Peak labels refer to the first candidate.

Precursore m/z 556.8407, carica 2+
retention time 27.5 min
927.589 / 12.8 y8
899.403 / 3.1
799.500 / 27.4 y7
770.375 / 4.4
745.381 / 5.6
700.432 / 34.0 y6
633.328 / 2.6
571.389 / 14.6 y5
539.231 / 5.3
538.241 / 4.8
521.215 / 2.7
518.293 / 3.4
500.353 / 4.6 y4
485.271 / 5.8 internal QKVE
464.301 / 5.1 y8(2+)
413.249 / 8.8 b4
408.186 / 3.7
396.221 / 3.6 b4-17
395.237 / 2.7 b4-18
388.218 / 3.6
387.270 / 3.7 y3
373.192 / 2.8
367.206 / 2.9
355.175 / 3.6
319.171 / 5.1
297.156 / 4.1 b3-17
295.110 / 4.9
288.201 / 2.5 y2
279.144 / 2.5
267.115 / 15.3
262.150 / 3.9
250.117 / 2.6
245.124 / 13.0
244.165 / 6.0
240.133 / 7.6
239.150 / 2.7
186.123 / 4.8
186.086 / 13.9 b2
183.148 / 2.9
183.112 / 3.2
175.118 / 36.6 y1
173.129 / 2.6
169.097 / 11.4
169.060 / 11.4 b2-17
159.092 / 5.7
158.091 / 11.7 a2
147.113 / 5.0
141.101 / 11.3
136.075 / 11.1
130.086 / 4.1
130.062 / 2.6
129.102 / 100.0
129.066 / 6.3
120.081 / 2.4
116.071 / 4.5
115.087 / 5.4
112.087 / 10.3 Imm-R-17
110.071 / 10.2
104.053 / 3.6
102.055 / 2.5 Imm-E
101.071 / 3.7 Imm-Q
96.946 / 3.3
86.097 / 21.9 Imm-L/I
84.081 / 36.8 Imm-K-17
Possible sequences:
1. GQKVEAIVLR [99%]
PTMs: none
Elemental formula: C49H89N15O14
Intensity explained: 47%
Observed mass: 1111.667 Da

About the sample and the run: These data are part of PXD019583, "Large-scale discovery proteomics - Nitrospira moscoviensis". Sample organism: Nitrospira moscoviensis. Experimental condition: run type: fraction series; strain: M-1; genome: NZ_CP011801.1; material: cells; medium: NOB mineral salts medium with nitrite; setting: membrane bioreactor, steady state; extract: soluble protein fraction, high pH reversed-phase fractionated; fraction: high pH fraction 3. The protease here was trypsin. The peptides were measured on Q Exactive.